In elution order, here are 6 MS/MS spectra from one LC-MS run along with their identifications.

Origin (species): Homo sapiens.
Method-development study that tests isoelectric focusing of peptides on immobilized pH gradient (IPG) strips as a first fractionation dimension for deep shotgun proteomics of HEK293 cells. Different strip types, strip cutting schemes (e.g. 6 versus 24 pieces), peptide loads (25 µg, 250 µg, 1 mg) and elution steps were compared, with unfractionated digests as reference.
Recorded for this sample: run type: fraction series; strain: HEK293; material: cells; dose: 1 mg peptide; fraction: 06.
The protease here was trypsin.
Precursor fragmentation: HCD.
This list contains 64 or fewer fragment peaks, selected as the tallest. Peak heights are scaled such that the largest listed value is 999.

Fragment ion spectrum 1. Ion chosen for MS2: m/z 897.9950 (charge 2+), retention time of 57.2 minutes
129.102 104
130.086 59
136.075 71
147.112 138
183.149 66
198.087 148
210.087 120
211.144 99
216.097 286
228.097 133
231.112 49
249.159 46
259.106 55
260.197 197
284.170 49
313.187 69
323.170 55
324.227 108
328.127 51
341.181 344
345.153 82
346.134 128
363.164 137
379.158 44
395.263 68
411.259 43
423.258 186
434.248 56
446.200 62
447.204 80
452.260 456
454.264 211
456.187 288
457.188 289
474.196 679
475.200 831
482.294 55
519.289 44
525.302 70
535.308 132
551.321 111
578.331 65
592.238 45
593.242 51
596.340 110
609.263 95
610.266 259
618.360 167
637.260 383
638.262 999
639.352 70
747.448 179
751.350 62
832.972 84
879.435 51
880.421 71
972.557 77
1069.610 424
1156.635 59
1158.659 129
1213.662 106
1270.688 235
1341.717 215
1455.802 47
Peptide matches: {"[Carbamyl]-SPLLAGGSPPQPVVPAHK": "99%"}
Share of listed intensity explained: 38%
Bond coverage: 14 of 17
Protein's organism: Homo sapiens
Precursor neutral mass: 1793.975 Da
Order not fixed by the main ion series: P10-Q11, P12-V13, P15-A16
Explained peaks:
147.112,y1
284.170,y2
452.260,y4
551.321,y5
747.448,y7
972.557,y9
1069.610,y10
535.308,y10++
1156.635,y11
1213.662,y12
1270.688,y13
1341.717,y14
832.972,y17++
228.097,b2
341.181,b3
454.264,b4
525.302,b5
129.102,y1-H2O
130.086,y1-NH3
434.248,y4-H2O
210.087,b2-H2O
323.170,b3-H2O
313.187,a3
324.227,int PLL
395.263,int PLLA
519.289,int PPQPV
618.360,int PPQPVV

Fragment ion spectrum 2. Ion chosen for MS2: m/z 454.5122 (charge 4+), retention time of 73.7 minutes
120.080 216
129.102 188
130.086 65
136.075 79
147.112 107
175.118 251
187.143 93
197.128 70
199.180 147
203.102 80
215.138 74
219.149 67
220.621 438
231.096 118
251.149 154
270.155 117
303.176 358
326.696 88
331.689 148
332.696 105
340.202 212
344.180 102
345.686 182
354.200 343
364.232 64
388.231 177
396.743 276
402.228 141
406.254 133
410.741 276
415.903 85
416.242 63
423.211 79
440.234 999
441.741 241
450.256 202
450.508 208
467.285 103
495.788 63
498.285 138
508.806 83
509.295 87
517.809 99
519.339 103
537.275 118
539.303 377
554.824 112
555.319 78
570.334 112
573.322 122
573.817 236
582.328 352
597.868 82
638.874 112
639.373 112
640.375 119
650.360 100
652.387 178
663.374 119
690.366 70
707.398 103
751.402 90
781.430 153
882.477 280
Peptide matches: {"[Carbamyl]-RKLEHLITELVHQR": "99%"}
Share of listed intensity explained: 73%
Bond coverage: 10 of 13
Protein's organism: Homo sapiens
Precursor neutral mass: 1814.020 Da
Order not fixed by the main ion series: R1-E4
Explained peaks:
175.118,y1
303.176,y2
440.234,y3
220.621,y3++
539.303,y4
270.155,y4++
652.387,y5
326.696,y5++
781.430,y6
882.477,y7
441.741,y7++
498.285,y8++
554.824,y9++
415.903,y10+++
570.334,b4
707.398,b5
354.200,b5++
410.741,b6++
467.285,b7++
517.809,b8++
582.328,b9++
638.874,b10++
423.211,y3-NH3
690.366,b5-NH3
345.686,b5-NH3++
402.228,b6-NH3++
508.806,b8-H2O++
509.295,b8-NH3++
573.322,b9-H2O++
573.817,b9-NH3++
450.256,p-NH3++++
187.143,int IT-CO
197.128,int IT-H2O
203.102,int TE-CO
215.138,int IT
231.096,int TE
251.149,int HL
344.180,int ITE
364.232,int HLI
450.508,p-NH3++++ isotope
639.373,b10++ isotope

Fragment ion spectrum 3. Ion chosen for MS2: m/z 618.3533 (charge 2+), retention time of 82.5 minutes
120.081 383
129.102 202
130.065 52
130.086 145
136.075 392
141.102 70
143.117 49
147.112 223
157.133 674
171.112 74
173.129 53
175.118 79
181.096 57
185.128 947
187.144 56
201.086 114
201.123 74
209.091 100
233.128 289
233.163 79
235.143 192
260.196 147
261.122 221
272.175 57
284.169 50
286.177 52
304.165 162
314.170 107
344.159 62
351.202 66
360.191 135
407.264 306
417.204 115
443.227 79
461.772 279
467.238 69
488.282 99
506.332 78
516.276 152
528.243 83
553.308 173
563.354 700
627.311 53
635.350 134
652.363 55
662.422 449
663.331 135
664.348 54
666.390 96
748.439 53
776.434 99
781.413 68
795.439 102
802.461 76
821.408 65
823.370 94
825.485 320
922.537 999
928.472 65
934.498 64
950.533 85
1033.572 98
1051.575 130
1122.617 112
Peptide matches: {"LAQ[Deamidated]PYVGVFLK": "99%"}
Share of listed intensity explained: 69%
Bond coverage: 10 of 10
Protein's organism: Homo sapiens
Precursor neutral mass: 1234.692 Da
Order not fixed by the main ion series: none
Explained peaks:
147.112,y1
260.196,y2
407.264,y3
506.332,y4
563.354,y5
662.422,y6
825.485,y7
922.537,y8
461.772,y8++
1051.575,y9
1122.617,y10
185.128,b2
314.170,b3
129.102,y1-H2O
130.086,y1-NH3
157.133,a2
286.177,a3
201.086,int AQ[Deamidated]
233.128,int PY-CO
261.122,int PY
304.165,int GVF
360.191,int PYV
120.081,Imm-F
136.075,Imm-Y

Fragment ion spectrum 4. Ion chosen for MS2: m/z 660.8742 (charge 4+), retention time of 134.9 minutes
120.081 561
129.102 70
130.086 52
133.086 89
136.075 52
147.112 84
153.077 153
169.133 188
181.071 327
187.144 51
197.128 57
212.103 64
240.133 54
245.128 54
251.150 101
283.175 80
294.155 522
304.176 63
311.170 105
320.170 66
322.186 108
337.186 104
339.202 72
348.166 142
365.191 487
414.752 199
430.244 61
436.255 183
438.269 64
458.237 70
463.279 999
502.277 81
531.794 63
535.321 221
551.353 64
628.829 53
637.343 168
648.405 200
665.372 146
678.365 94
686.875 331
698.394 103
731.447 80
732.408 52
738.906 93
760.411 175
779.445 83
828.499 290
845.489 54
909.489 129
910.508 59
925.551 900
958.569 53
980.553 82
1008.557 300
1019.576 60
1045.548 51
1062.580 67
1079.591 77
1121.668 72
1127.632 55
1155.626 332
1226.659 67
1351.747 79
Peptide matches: {"[Carbamyl]-HLAPPGLHPVPGGVFPVPPAAVVLMK": "90%"}
Share of listed intensity explained: 71%
Bond coverage: 11 of 25
Protein's organism: Homo sapiens
Precursor neutral mass: 2639.468 Da
Order not fixed by the main ion series: P4-V10, P11-G13, P16-V17, A20-M25
Explained peaks:
147.112,y1
731.447,y7
828.499,y8
414.752,y8++
925.551,y9
463.279,y9++
1121.668,y11
181.071,b1
294.155,b2
365.191,b3
1062.580,b10
531.794,b10++
637.343,b13++
686.875,b14++
760.411,b15++
129.102,y1-H2O
130.086,y1-NH3
153.077,a1
169.133,int PV-CO
197.128,int PV
212.103,int PGG
240.133,int PAA
245.128,int FP
251.150,int LH
311.170,int VPGG
337.186,int PPAA
339.202,int PAAV
436.255,int PPAAV
438.269,int PAAVV
458.237,int PGGVF
502.277,int PPGLH
535.321,int PPAAVV
551.353,int PAAVVL
120.081,Imm-F

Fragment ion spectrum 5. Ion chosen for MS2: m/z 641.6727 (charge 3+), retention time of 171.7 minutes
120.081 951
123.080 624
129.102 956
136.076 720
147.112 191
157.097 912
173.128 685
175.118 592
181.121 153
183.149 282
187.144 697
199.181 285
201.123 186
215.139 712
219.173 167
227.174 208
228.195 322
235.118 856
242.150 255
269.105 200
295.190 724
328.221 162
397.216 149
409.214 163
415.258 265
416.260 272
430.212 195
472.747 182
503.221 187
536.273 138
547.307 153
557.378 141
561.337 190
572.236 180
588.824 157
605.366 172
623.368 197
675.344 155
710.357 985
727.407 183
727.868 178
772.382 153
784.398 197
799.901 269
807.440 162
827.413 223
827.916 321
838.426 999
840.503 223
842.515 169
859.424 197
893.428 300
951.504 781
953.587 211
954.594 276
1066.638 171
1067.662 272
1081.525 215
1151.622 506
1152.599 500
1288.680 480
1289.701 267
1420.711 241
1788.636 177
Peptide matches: {"[Carbamyl]-LIPHMHSIIQYMLQR": "99%"}
Share of listed intensity explained: 38%
Bond coverage: 11 of 14
Protein's organism: Homo sapiens
Precursor neutral mass: 1921.996 Da
Order not fixed by the main ion series: P3-M5, L13-Q14
Explained peaks:
175.118,y1
416.260,y3
547.307,y4
710.357,y5
838.426,y6
951.504,y7
1151.622,y9
1288.680,y10
827.413,y13++
157.097,b1
772.382,b6
859.424,b7
430.212,b7++
129.102,a1
136.076,Imm-Y
827.916,y13++ isotope

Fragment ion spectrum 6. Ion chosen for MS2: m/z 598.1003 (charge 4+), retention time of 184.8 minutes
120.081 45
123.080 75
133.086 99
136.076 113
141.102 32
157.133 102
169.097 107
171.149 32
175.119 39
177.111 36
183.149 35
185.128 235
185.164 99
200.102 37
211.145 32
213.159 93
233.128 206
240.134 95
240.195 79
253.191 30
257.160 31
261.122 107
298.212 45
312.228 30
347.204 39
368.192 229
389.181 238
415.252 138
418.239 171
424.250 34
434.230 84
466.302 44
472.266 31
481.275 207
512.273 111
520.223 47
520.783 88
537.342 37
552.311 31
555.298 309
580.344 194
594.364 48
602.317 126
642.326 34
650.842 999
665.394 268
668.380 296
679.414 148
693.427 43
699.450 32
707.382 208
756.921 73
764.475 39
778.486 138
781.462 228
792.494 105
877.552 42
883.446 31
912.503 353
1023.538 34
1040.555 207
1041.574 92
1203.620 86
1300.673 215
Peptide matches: {"LAIPAAQLVVLPYQMLLHAATR": "99%"}
Share of listed intensity explained: 84%
Bond coverage: 18 of 21
Precursor neutral mass: 2388.372 Da
Order not fixed by the main ion series: L1-A2, P4-A5, A20-T21
Explained peaks:
175.119,y1
347.204,y3
418.239,y4
555.298,y5
668.380,y6
781.462,y7
912.503,y8
1040.555,y9
520.783,y9++
1203.620,y10
602.317,y10++
1300.673,y11
650.842,y11++
434.230,y11+++
707.382,y12++
756.921,y13++
185.128,b2
298.212,b3
466.302,b5
537.342,b6
665.394,b7
778.486,b8
877.552,b9
1023.538,y9-NH3
512.273,y9-NH3++
642.326,y11-NH3++
157.133,a2
141.102,int PA-CO
169.097,int PA
183.149,int IP-CO
185.164,int LV-CO
200.102,int AQ
211.145,int IP
213.159,int LV
233.128,int PY-CO
240.134,int PAA
261.122,int PY
312.228,int LVV
368.192,int PAAQ
389.181,int PYQ
481.275,int PAAQL
520.223,int PYQM
580.344,int PAAQLV
136.076,Imm-Y